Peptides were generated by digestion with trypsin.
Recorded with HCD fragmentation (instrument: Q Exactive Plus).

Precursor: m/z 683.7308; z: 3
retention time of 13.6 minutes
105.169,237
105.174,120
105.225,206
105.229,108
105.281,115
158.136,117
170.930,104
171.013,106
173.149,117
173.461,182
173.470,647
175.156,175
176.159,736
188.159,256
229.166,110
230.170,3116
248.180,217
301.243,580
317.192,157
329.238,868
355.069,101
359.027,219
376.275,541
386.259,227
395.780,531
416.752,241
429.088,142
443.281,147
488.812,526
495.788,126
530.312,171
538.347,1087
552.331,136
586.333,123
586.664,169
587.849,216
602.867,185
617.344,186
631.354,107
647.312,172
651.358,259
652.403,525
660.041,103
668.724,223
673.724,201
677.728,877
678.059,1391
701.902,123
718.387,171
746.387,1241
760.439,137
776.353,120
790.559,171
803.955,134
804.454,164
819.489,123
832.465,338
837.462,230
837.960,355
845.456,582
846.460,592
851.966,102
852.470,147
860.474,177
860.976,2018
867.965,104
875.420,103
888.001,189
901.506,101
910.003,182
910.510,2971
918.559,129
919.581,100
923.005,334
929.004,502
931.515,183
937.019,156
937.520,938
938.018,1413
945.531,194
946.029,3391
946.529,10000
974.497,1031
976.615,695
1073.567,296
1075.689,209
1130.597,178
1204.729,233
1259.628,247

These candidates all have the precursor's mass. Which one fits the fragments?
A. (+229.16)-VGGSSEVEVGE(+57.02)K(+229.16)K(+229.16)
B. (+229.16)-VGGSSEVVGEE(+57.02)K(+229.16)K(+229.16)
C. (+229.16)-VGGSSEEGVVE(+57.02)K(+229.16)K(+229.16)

A, peptide (+229.16)-VGGSSEVEVGE(+57.02)K(+229.16)K(+229.16).

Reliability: fairly high, 90%
Peak identities:
ion	m/z
intact tag	230.170
y12++	860.976
precursor-NH3+++	678.059
b6	746.387
y5++	538.347
b8	974.497
precursor-H2O+++	677.728
b1	329.238
y4	976.615
b7 13C	846.460
b7	845.456
a1	301.243
y1	376.275
y4++	488.812
y7++	652.403
b12++ 13C	837.960
y11++	832.465
b9	1073.567
y6	1204.729
b12++	837.462
b2	386.259
y5	1075.689
b5	617.344
y6++	602.867
b10	1130.597
b4	530.312
a6	718.387
y10++ 13C	804.454
b3	443.281
y12-NH3++	852.470
y9++	760.439
y10++	803.955
y12-H2O++	851.966